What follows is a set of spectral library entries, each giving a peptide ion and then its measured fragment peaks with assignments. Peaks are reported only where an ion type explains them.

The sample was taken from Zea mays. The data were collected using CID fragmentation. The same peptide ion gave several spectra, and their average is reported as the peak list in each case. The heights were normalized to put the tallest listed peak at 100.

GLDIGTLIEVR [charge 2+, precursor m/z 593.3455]
[
274.182=3.5 y2
286.135=14.0 b3
403.224=5.9 y3
499.282=2.7 y4-NH3
516.307=10.9 y4
539.274=2.5 b6-H2O
557.287=2.6 b6
584.333=2.7 prec-H2O^2
629.390=15.4 y5
730.434=22.6 y6
769.446=9.0 y7-H2O
787.456=100.0 y7
882.529=2.6 y8-H2O
900.542=18.0 y8
997.554=4.1 y9-H2O
1015.568=22.4 y9
]
Probability correct: 99%

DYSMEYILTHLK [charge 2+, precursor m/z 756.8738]
[
251.097=51.0 a2
260.190=5.6 y2
279.092=27.9 b2
338.129=5.6 a3
348.114=41.8 b3-H2O
366.123=47.2 b3
397.249=24.3 y3
479.152=17.8 b4-H2O
497.163=9.4 b4
498.295=44.8 y4
508.786=5.9 y8^2
574.304=11.2 y9^2
598.209=8.0 a5
608.193=10.0 b5-H2O
608.814=6.8 y10-H2O^2
611.378=71.7 y5
617.820=31.4 y10^2
626.203=31.1 b5
699.349=8.0 y11^2
724.462=69.7 y6
747.858=12.0 prec-H2O^2
761.271=6.3 a6
771.255=6.3 b6-H2O
789.265=19.7 b6
887.523=100.0 y7
902.347=9.8 b7
998.554=9.2 y8-H2O
1016.564=75.7 y8
1147.603=28.4 y9
1216.624=5.2 y10-H2O
1234.632=36.5 y10
]
Probability correct: 99%

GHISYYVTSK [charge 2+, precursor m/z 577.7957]
[
195.084=17.1 b2
234.140=9.6 y2
308.165=24.1 b3
335.186=24.9 y3
395.197=12.8 b4
414.158=12.2 int SYY
434.253=13.7 y4
513.227=8.4 int SYYV
540.247=13.8 b5-H2O
549.275=18.0 y9^2
558.257=14.9 b5
568.778=11.2 prec-H2O^2
597.316=21.5 y5
693.324=9.4 a6
721.320=34.8 b6
760.376=23.9 y6
792.392=7.4 a7
820.385=20.3 b7
829.397=7.9 y7-H2O
847.407=100.0 y7
903.423=7.1 b8-H2O
921.432=7.6 b8
942.478=7.0 y8-H2O
960.490=68.9 y8
]
Probability correct: 99%

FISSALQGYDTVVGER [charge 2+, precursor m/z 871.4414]
[
348.187=14.0 b3
361.177=24.7 y3
460.243=23.4 y4
478.260=14.6 a5
488.243=26.3 b5-H2O
506.255=34.8 b5
591.341=14.4 a6
601.327=16.5 b6-H2O
618.803=13.9 y11^2
619.333=35.3 b6
660.359=17.0 y6
741.356=21.7 y14^2
747.389=30.5 b7
775.385=27.5 y7
804.416=12.2 b8
862.424=17.3 prec-H2O^2
862.919=25.3 prec-NH3^2
938.444=17.8 y8
995.465=100.0 y9
1106.497=10.9 y10-NH3
1123.524=51.6 y10
1236.609=23.9 y11
1307.648=9.0 y12
]
Probability correct: 99%